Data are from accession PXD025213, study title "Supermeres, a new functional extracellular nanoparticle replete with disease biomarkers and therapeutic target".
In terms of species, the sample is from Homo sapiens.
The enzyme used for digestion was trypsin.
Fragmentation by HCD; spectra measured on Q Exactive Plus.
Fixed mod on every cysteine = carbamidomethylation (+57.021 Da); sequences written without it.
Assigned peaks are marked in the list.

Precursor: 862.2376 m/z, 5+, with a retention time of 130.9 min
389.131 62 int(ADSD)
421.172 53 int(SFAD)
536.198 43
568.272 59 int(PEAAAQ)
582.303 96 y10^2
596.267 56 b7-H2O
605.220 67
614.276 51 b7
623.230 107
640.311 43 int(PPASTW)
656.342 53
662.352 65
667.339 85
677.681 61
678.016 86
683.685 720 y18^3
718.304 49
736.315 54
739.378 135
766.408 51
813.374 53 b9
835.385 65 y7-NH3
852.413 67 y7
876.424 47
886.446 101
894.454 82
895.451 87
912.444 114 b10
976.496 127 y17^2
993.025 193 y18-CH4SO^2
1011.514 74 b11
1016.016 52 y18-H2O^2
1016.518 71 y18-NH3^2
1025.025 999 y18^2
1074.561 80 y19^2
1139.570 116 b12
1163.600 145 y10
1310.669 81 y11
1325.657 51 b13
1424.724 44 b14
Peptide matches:
1) GSTPEAAAQVVQWVSFADSDIVPPASTWVFPTLGIM[Oxidation]HHNK	90%
Modifications: oxidation on M36
Monoisotopic mass: 4306.1157 Da
Precursor error: +8.3 ppm
Explained intensity: 75%
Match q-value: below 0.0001
Source protein: Elongation factor 1-gamma (EEF1G, P26641)
Species: Homo sapiens